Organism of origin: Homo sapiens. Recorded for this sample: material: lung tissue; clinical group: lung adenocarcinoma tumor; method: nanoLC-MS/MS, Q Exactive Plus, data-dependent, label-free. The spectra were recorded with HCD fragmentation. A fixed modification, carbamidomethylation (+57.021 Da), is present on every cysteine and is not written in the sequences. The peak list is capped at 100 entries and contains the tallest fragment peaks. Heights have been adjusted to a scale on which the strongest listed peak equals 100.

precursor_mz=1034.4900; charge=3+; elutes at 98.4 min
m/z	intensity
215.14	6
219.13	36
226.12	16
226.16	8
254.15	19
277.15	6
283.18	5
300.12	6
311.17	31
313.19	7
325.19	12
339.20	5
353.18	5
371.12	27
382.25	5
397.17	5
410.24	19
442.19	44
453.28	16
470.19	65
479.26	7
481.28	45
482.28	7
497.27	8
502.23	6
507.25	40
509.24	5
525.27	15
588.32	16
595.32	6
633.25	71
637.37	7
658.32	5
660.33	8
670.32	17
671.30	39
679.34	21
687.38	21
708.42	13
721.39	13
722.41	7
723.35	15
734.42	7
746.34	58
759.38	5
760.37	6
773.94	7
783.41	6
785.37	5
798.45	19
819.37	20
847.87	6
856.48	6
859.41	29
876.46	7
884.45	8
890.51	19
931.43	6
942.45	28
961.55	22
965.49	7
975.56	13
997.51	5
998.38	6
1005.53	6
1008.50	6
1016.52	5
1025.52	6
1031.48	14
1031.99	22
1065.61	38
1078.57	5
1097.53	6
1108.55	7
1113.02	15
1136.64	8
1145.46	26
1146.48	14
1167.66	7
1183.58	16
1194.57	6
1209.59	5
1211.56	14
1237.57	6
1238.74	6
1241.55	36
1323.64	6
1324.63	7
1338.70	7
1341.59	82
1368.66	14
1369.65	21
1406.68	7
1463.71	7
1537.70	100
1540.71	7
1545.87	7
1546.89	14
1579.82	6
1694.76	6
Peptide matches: {"Q[Deamidated]SDGVYLIYPSGPSVPVPVFCDMTTEGGK": 0.55}
What each peak is: [(998.38, "y9+"), (1145.46, "y10+ +F"), (1341.59, "y12+ +PV"), (671.30, "y12++"), (1537.70, "y14+ +PV"), (1031.48, "y20++"), (1113.02, "y21++ +Y"), (371.12, "b4-H2O+"), (470.19, "b5-H2O+"), (633.25, "b6-H2O+"), (746.34, "b7-H2O+"), (859.41, "b8-H2O+"), (525.27, "int(PSGPSV)"), (1031.99, "y20++ isotope")]